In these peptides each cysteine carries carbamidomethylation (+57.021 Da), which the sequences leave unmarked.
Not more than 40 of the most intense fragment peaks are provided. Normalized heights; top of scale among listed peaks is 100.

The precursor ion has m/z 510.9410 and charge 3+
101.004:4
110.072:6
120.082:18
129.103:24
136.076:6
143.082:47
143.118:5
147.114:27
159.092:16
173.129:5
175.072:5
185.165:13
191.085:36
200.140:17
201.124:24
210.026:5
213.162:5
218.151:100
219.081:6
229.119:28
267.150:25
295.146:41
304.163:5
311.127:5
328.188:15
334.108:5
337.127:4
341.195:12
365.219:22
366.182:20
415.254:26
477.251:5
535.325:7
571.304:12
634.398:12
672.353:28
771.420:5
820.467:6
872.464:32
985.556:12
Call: SMDIVLTVTMVHGK [99%]
Mods: none
Chemical formula: C66H115N17O20S2
Calculated mass: 1529.7946 Da
Precursor mass error: +4.3 ppm
Explained intensity: 35%
Cleavages seen: 9 of 13
Protein's organism: Homo sapiens
Precursor neutral mass: 1529.801 Da
Order taken from the database: S1-M2, I4-V5, M10-V11, H12-G13
Fragment matches:
101.004:4 = ?
110.072:6 = imm(H)
120.082:18 = ?
129.103:24 = y1-H2O
136.076:6 = ?
143.082:47 = ?
143.118:5 = ?
147.114:27 = y1
159.092:16 = ?
173.129:5 = ?
175.072:5 = ?
185.165:13 = ?
191.085:36 = a2
200.140:17 = ?
201.124:24 = ?
210.026:5 = ?
213.162:5 = ?
218.151:100 = ?
219.081:6 = b2
229.119:28 = ?
267.150:25 = ?
295.146:41 = ?
304.163:5 = ?
311.127:5 = ?
328.188:15 = int DIV
334.108:5 = b3
337.127:4 = ?
341.195:12 = y3
365.219:22 = ?
366.182:20 = ?
415.254:26 = int LTVT
477.251:5 = ?
535.325:7 = ?
571.304:12 = y5
634.398:12 = ?
672.353:28 = y6
771.420:5 = y7
820.467:6 = ?
872.464:32 = y8
985.556:12 = y9

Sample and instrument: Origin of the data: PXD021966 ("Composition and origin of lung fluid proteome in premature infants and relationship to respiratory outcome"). The sample analysed here came from Homo sapiens. Global proteomics of tracheal aspirate and plasma from intubated extremely premature infants with lung injury, to find the composition and origin of lung fluid proteins and candidate biomarkers of later respiratory outcome. This deposit contains tracheal aspirate and plasma runs from different infants. Cleaved with trypsin. Fragment spectra were generated by HCD and measured on Q Exactive.